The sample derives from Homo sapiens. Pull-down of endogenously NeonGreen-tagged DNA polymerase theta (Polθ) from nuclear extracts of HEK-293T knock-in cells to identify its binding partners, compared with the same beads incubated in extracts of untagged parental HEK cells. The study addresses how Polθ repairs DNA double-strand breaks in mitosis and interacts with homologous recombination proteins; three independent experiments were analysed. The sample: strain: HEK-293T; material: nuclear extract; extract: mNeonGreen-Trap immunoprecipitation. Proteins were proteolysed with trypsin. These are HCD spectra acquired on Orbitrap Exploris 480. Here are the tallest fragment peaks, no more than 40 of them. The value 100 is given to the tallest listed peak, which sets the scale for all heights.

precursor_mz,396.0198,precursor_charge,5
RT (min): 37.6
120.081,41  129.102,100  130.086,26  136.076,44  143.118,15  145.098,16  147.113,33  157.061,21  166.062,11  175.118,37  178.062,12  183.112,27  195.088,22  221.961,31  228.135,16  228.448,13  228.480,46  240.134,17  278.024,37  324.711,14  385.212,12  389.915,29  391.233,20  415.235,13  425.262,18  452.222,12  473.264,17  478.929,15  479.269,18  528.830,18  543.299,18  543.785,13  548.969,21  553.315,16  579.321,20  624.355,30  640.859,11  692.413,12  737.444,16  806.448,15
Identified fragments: 147.113 (y1), 391.233 (y3), 806.448 (y7), 478.929 (y12+++), 129.102 (y1-H2O), 130.086 (y1-NH3), 640.859 (y11-NH3++), 120.081 (imm. F)
Plausible peptides:
  SNLQVHQIIHTGEKPFK (90%)
Molecular formula: C89H142N26O25
Monoisotopic mass: 1975.0639 Da
Precursor error: -0.7 ppm
Share of listed intensity explained: 28%
Backbone bonds with an ion: 4 of 16
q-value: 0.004
Species: Homo sapiens
Neutral mass: 1975.063 Da
Residues whose order the peaks leave open: S1-V5, H6-H10, T11-K14, P15-F16